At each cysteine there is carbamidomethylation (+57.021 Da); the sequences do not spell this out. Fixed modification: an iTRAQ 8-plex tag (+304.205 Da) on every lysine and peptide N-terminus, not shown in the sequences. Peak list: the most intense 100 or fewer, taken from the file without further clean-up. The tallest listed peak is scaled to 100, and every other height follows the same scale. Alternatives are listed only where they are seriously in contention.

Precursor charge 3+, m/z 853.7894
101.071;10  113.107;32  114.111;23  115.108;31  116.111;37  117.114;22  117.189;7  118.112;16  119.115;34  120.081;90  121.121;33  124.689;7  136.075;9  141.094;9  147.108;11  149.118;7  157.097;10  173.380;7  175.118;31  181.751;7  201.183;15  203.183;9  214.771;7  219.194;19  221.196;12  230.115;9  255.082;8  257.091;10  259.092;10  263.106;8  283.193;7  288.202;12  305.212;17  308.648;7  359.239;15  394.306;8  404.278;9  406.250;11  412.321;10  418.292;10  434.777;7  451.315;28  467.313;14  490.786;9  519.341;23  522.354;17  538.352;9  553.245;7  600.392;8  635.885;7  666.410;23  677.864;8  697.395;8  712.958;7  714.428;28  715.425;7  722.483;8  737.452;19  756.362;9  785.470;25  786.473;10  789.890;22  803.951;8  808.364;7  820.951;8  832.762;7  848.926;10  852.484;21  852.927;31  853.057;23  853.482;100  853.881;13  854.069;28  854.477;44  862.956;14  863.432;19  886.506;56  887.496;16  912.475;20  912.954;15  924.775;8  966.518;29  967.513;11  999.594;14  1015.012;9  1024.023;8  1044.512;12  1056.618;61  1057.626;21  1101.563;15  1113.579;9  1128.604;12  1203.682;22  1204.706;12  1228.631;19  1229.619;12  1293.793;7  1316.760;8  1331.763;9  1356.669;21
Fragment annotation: y1 175.118 | y2 288.202 | y3 359.239 | y5 600.392 | y6 714.428 | y7 785.470 | y8 886.506 | y9 999.594 | y10 1056.618 | y11 1203.682 | y12 1331.763 | b2 519.341 | b3 666.410 | b4 737.452 | b6 966.518 | b7 1113.579 | b8 1228.631 | b9 1356.669 | y6-17 697.395 | immonium Q 101.071 | intact tag 305.212 | reporter ion 113.107 | reporter ion 114.111 | reporter ion 115.108 | reporter ion 116.111 | reporter ion 117.114 | reporter ion 118.112 | reporter ion 119.115 | reporter ion 121.121 | y6 isotope 715.425 | y7 isotope 786.473 | b6 isotope 967.513 | y10 isotope 1057.626
Proposed peptide: TLFADNFDQFGLTANQLAIR (firm)
Modifications: only the fixed ones
Error: +1.1 ppm
Intensity explained: 43%
Bonds covered: 16 of 19
Organism: Phaeodactylum tricornutum
Observed mass: 2558.346 Da
Order taken from the database: T1-L2, D5-N6, Q16-L17

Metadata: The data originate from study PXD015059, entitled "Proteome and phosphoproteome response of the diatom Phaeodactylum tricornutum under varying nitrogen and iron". Sample origin: Phaeodactylum tricornutum. Recorded for this sample: material: cells. Proteolytic enzyme: trypsin. MS instrument: LTQ Orbitrap Velos.